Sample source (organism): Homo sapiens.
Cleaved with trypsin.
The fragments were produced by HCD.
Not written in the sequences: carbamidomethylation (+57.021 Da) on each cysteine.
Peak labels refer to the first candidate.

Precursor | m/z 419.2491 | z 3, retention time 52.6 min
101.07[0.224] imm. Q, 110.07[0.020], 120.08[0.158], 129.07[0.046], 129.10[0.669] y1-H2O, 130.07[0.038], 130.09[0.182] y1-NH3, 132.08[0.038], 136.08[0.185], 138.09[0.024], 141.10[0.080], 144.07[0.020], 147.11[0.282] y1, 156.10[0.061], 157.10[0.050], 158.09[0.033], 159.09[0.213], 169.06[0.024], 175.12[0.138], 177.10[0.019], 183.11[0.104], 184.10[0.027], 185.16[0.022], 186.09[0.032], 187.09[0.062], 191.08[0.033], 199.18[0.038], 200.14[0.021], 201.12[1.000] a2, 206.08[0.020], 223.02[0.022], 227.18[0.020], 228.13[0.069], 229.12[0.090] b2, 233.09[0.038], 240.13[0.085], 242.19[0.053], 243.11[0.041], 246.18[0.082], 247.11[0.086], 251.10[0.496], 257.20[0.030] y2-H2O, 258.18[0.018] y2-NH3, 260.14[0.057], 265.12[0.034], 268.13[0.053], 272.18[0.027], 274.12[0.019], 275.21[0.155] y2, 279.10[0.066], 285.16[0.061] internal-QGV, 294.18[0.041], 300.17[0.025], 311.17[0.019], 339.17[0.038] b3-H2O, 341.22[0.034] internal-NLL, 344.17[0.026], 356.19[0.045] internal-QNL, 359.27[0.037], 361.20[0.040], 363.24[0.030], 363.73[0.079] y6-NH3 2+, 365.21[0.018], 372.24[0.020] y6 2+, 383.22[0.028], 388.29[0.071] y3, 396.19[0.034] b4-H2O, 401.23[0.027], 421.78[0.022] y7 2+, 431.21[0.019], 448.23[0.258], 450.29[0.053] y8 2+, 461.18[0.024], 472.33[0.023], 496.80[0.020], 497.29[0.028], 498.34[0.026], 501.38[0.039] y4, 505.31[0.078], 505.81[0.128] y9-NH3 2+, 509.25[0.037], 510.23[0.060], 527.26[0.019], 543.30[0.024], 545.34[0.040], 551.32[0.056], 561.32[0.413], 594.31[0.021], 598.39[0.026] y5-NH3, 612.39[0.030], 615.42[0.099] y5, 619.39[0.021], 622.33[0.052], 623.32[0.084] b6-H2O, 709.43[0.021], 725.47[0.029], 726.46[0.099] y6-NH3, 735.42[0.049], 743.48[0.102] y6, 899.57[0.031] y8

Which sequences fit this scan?
DLQGVQNLLKK, probability 0.99

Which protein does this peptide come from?
Spectrin alpha chain, erythrocytic 1 (SPTA1, P02549), residues 1744 to 1754.

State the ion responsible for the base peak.
The identity of the m/z 201.12 peak is a2: the first 2 residues (DL), charge 1+, minus CO.

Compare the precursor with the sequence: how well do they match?
A theoretical m/z of 419.2505 puts the error at -3.3 ppm.

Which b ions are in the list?
b2.